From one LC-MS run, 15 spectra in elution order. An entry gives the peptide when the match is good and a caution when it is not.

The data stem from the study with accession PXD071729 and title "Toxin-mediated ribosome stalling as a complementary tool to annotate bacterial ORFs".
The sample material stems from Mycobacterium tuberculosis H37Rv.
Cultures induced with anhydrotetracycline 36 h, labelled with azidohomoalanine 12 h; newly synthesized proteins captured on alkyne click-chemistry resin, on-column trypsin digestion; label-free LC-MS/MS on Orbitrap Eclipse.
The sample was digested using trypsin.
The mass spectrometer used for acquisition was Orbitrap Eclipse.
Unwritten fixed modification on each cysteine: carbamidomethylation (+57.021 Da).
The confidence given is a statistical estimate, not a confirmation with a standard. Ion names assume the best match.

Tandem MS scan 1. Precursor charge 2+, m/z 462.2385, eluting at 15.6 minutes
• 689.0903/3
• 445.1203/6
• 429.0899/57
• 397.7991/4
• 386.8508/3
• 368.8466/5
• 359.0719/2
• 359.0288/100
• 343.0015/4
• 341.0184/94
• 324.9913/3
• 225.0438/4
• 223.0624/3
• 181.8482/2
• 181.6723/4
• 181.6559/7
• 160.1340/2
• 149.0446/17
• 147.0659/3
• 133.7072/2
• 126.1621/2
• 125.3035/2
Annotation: no assignments
Possible peptides: no peptide assigned

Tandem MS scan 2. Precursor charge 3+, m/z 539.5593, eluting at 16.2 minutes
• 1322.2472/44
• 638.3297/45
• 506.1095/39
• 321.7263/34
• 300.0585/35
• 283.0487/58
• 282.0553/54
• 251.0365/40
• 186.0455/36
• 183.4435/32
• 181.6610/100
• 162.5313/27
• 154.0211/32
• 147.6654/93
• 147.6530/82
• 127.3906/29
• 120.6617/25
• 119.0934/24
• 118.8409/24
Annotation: no assignments
Possible peptides: no peptide assigned

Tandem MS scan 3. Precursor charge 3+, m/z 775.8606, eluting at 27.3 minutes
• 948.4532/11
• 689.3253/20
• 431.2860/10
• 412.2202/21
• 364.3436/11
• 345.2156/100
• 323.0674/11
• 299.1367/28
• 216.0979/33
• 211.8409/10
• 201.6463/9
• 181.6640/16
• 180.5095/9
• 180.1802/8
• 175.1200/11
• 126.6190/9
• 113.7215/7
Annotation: no assignments
Possible peptides: none found

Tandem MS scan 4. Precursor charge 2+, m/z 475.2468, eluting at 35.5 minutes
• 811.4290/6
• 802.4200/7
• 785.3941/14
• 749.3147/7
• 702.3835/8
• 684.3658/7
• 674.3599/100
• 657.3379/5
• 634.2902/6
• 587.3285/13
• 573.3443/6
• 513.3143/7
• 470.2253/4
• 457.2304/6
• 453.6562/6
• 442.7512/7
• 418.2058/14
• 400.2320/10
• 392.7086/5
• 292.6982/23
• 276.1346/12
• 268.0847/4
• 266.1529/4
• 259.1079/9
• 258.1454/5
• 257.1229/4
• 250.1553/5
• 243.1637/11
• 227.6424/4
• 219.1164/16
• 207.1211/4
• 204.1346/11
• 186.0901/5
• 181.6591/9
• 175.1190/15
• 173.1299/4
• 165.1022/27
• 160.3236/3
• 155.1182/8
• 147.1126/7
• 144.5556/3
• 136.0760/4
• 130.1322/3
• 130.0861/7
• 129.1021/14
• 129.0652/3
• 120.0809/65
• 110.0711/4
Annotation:
- 175.1190: y1 +R
- 587.3285: y5
- 674.3599: y6 +S
- 802.4200: y7 +Q
- 276.1346: b2 +FQ
- 657.3379: y6-NH3
- 785.3941: y7-NH3
- 392.7086: y7-H2O^2
- 259.1079: b2-NH3
- 258.1454: internal SLG
- 120.0809: imm(F)
Possible peptides:
- FQSLGQNR [moderate]

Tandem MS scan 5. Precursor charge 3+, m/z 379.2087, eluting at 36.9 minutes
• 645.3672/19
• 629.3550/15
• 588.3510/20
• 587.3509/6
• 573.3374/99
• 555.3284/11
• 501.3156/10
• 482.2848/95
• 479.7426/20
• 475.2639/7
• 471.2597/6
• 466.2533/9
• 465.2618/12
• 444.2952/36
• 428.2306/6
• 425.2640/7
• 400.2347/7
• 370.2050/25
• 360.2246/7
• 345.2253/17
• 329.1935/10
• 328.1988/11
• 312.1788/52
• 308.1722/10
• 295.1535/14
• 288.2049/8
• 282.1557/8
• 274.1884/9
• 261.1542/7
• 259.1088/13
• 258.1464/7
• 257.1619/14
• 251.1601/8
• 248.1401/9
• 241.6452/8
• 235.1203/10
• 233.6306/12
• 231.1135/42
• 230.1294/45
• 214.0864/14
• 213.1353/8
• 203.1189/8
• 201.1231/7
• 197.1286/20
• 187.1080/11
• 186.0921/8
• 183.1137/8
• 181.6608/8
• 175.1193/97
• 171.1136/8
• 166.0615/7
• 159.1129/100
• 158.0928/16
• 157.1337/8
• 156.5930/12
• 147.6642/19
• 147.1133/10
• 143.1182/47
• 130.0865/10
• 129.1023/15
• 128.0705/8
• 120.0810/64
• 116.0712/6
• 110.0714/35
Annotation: no assignments
Possible peptides: none found

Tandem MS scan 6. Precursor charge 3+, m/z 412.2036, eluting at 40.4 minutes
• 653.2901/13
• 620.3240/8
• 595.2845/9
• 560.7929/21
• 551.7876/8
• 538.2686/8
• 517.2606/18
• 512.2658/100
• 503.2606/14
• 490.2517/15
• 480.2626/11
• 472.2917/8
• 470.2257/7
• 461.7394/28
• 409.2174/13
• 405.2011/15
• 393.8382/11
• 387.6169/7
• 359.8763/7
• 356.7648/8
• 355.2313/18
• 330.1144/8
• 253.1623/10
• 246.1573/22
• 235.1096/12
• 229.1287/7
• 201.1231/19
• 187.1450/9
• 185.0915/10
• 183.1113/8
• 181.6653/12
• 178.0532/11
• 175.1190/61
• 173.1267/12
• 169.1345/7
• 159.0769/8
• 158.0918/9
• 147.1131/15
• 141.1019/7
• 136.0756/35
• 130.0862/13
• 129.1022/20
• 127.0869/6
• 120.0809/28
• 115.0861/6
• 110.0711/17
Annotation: no assignments
Possible peptides: no reliable match

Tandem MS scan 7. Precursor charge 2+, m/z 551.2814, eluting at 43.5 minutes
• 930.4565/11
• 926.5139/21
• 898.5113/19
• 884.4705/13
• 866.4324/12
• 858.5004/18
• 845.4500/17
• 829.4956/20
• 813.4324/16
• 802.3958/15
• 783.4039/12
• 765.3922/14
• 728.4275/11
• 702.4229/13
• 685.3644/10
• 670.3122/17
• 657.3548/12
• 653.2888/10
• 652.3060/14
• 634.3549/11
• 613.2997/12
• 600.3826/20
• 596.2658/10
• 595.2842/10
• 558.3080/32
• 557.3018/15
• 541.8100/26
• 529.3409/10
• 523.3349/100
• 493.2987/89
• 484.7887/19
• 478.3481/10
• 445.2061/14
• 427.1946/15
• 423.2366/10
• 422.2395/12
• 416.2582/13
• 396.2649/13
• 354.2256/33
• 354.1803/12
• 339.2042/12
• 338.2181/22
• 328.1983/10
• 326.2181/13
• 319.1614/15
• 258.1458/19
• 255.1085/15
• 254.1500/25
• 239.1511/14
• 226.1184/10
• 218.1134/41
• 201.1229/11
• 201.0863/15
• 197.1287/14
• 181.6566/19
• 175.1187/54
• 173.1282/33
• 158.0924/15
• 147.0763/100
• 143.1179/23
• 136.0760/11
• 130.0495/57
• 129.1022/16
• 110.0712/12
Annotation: no assignments
Possible peptides: unidentified

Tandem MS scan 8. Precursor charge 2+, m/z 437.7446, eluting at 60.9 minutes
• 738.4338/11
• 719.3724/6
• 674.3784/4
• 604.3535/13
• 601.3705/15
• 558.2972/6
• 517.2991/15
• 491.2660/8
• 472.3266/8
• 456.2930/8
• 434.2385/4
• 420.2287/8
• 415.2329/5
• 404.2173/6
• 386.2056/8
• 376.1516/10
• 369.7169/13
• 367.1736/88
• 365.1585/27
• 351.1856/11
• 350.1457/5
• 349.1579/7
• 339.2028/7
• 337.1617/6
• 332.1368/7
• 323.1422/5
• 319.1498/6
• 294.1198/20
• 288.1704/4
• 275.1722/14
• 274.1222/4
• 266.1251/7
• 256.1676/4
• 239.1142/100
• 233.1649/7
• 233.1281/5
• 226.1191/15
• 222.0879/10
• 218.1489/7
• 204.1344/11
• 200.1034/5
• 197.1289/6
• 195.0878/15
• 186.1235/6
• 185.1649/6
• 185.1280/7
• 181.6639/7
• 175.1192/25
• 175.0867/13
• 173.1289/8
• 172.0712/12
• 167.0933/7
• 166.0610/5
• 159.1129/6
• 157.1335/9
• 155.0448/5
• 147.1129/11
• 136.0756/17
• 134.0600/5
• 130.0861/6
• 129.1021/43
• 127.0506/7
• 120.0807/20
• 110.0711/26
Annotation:
- 147.1129: y1 +K
- 218.1489: y2 +A
- 420.2287: y4 +AM
- 491.2660: y5 +A
- 604.3535: y6 +L
- 172.0712: b2 +GN
- 129.1021: y1-H2O
- 130.0861: y1-NH3
- 155.0448: b2-NH3
Possible peptides:
- GNVLAAMAK [strong]
Precursor error: +0.5 ppm
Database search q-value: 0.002
From protein: Probable helicase HelZ (helZ, I6YCF3)
Residues: 802-810

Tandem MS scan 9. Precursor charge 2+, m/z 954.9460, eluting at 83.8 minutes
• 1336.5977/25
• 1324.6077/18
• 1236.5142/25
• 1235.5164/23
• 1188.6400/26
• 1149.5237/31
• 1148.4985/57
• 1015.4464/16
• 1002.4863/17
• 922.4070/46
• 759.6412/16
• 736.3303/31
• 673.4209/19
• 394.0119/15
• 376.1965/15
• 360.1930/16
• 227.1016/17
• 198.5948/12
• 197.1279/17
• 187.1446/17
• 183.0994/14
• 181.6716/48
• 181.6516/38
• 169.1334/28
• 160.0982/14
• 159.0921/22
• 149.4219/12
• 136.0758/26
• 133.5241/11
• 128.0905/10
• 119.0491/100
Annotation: no assignments
Possible peptides: unknown

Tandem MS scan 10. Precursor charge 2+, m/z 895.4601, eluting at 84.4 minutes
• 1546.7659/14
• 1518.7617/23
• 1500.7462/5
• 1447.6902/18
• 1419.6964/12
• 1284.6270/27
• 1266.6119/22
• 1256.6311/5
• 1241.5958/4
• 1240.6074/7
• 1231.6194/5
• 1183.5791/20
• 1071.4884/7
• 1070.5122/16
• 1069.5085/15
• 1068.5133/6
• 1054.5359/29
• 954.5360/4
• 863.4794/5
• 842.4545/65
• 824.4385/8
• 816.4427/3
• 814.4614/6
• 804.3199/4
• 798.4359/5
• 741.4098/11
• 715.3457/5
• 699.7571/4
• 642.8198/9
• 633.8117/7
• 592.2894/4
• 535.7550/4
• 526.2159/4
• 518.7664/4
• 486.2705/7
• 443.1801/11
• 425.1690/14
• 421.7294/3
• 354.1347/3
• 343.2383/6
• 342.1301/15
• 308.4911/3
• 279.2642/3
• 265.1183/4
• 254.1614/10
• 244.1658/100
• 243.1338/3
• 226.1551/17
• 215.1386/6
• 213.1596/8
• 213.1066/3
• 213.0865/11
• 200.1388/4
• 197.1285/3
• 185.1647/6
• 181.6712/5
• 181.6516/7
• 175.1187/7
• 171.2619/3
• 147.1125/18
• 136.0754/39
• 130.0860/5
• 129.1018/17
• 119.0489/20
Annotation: no assignments
Possible peptides: not identified

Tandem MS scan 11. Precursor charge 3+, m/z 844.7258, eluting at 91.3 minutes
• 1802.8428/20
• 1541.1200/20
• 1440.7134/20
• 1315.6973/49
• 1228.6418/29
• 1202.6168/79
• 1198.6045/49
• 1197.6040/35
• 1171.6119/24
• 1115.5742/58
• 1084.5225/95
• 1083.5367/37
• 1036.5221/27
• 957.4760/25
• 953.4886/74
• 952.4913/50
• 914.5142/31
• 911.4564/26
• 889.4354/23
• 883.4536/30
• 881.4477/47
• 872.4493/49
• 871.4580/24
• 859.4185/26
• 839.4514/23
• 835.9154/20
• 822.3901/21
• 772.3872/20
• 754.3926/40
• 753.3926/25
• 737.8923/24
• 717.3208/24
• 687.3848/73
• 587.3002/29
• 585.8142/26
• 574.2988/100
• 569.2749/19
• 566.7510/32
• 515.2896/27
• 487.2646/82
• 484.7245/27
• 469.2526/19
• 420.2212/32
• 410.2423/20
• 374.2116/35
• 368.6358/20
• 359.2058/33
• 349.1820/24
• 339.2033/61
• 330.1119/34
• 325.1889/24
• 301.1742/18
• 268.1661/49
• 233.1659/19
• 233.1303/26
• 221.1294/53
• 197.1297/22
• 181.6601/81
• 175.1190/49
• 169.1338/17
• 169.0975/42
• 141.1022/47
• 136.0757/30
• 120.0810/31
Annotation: no assignments
Possible peptides: unknown
Seems to contain ions of: TFGGQLMAQSFVASSR (2+, m/z 843.92): y1 175.1190, y3 349.1820, y4 420.2212, y7 753.3926, y8 881.4477, y9 952.4913

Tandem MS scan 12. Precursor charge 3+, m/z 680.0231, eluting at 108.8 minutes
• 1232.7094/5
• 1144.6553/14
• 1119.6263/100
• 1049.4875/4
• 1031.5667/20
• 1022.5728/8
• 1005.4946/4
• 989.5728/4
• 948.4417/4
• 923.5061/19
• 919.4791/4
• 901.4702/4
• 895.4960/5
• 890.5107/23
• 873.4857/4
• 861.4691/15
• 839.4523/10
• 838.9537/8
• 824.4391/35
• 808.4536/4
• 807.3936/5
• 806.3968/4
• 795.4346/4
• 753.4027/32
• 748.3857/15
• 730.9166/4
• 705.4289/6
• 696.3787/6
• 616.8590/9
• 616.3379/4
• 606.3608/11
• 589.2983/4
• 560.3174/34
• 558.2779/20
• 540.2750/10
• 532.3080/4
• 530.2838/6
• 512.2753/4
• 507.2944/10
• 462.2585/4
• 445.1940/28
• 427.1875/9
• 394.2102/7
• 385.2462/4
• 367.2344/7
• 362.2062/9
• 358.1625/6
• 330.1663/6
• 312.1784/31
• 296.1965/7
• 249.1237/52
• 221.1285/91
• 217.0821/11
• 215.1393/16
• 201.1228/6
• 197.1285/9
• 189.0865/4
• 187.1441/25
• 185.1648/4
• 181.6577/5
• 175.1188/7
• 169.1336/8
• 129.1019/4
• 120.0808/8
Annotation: no assignments
Possible peptides: unassigned
Seems to contain ions of: TFISELDIPVVAGGVLDHR (3+, m/z 680.04): y1 175.1188, b2 249.1237, y2 312.1784, b3 362.2062, y6 696.3787, y7 753.4027, b7 806.3968, y8 824.4391, b8 919.4791, y9 923.5061, y10 1022.5728, y11 1119.6263, y12 1232.7094

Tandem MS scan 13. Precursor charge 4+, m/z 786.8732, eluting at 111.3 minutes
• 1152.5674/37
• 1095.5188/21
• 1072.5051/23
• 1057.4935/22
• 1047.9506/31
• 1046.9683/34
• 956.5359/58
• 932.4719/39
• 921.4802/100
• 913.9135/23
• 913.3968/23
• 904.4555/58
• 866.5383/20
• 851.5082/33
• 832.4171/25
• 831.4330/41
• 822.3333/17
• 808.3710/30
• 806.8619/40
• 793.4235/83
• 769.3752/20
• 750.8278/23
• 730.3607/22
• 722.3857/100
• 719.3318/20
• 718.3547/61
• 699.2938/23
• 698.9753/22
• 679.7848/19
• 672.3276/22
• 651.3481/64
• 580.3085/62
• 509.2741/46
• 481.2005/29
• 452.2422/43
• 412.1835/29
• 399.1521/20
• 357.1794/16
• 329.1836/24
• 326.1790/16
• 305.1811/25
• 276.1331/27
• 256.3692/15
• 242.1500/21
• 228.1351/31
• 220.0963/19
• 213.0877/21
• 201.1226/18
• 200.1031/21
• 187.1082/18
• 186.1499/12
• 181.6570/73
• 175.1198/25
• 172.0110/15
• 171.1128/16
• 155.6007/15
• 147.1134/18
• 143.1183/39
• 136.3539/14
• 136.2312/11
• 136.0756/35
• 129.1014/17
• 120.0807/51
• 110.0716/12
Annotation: no assignments
Possible peptides: not identified

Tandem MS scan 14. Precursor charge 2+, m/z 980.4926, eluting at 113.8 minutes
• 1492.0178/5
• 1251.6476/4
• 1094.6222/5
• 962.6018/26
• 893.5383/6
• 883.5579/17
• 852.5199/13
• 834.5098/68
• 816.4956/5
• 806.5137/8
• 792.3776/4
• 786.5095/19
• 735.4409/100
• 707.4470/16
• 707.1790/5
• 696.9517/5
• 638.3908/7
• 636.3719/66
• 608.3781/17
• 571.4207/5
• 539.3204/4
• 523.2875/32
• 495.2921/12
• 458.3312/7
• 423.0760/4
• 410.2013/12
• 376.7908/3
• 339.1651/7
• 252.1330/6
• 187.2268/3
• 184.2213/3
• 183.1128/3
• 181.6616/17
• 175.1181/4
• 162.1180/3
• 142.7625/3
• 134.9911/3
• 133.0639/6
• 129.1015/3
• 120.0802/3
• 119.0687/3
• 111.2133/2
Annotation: no assignments
Possible peptides: no peptide assigned

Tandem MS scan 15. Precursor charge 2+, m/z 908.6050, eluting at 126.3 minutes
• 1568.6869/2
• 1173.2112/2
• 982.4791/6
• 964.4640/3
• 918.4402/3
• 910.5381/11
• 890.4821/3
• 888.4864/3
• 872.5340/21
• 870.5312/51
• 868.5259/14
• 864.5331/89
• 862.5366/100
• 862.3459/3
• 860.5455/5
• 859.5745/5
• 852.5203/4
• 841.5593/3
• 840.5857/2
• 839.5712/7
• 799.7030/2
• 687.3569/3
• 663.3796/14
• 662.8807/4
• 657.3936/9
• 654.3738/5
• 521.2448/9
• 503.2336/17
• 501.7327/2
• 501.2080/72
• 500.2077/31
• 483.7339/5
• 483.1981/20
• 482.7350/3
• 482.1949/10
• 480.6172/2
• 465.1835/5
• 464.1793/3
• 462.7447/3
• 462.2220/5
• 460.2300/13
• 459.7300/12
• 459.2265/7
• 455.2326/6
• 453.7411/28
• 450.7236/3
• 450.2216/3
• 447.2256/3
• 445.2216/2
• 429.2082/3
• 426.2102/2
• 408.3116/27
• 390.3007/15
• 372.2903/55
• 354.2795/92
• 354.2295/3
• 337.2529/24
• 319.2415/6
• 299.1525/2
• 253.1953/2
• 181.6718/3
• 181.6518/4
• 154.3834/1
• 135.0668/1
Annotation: no assignments
Possible peptides: no reliable match